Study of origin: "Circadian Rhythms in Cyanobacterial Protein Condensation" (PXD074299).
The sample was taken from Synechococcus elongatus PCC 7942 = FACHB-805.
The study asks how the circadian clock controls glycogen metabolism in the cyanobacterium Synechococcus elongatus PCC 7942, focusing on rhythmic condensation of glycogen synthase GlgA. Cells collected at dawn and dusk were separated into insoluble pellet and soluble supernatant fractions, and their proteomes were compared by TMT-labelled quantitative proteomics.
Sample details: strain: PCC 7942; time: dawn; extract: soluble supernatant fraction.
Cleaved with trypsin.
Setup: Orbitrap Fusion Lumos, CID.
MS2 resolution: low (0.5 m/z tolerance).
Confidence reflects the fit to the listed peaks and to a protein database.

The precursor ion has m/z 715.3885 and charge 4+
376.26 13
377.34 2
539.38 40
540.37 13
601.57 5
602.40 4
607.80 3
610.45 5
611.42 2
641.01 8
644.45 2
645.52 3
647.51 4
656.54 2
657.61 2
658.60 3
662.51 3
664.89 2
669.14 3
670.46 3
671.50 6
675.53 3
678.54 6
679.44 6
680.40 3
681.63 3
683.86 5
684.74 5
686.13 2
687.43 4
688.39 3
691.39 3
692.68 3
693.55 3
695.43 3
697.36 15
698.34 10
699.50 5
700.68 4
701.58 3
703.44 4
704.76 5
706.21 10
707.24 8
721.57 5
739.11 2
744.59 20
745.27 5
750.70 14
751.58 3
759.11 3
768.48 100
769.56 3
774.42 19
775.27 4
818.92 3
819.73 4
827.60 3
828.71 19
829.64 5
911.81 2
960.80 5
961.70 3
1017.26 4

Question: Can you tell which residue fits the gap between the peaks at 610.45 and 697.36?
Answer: A residue mass of 87.03, that of serine (S), matches the observed gap of 86.91.

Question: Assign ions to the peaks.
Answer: 376.26 = y1, 377.34 = y1 13C, 539.38 = y2, 540.37 = y2 13C, 610.45 = y3, 611.42 = y3 13C, 641.01 = b15+++, 697.36 = y4, 744.59 = b18-H2O+++, 750.70 = b18+++, 768.48 = b19-H2O+++, 774.42 = b19+++ or y12-H2O++

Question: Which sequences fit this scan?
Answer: [+229.1629]-ELAFEVHTHPTLSEVIESAYK[+229.1629]
Match confidence: firm

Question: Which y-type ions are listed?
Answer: y1, y2, y3 and y4.

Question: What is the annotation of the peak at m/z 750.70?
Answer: The peak at m/z 750.70 is b18+++: the first 18 residues (ELAFEVHTHPTLSEVIES), charge 3+.